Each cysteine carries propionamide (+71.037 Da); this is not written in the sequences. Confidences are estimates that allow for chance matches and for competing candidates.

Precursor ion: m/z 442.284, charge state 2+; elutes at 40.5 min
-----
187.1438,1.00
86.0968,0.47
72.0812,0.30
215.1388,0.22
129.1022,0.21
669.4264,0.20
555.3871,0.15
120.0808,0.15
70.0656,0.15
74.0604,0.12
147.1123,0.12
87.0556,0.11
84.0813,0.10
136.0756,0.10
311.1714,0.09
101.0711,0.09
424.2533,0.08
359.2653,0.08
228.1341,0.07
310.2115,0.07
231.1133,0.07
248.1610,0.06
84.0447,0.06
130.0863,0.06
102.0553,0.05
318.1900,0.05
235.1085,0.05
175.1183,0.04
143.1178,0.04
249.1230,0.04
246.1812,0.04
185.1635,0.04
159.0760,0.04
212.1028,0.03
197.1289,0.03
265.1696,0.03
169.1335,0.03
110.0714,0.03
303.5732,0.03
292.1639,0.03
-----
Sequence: TLNPVLVK
Conf.: 0.99
Alternative assignments: -
Formula: C41H74N10O11
Calculated monoisotopic mass: 882.5539 Da
Share of listed intensity explained: 78%
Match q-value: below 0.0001
Protein match: Sulfate transporter (SLC26A2, Q9BEG8)
Species: Bos taurus
Measured neutral mass: 882.553 Da
Order not shown by the fragments: T1-L2, P4-V5
Peak assignments:
187.1438 → a2
86.0968 → Imm-L/I
72.0812 → Imm-V
215.1388 → b2
129.1022 → y1-H2O
669.4264 → y6
555.3871 → y5
70.0656 → Imm-P
74.0604 → a1
147.1123 → y1
87.0556 → Imm-N
84.0813 → Imm-K-NH3
311.1714 → b3-H2O
424.2533 → int. LNPV
359.2653 → y3
228.1341 → int. LN
310.2115 → int. PVL
130.0863 → y1-NH3
246.1812 → y2
212.1028 → int. NP
197.1289 → b2-H2O

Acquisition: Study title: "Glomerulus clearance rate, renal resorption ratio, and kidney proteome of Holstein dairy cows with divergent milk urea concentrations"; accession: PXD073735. Biological source: Bos taurus. Conditions of this sample: strain: German Holstein; material: kidney cortex and medulla; medium: total mixed ration, 15% crude protein. Enzymatic digestion was performed using trypsin. For these measurements the instrument was Q Exactive HF.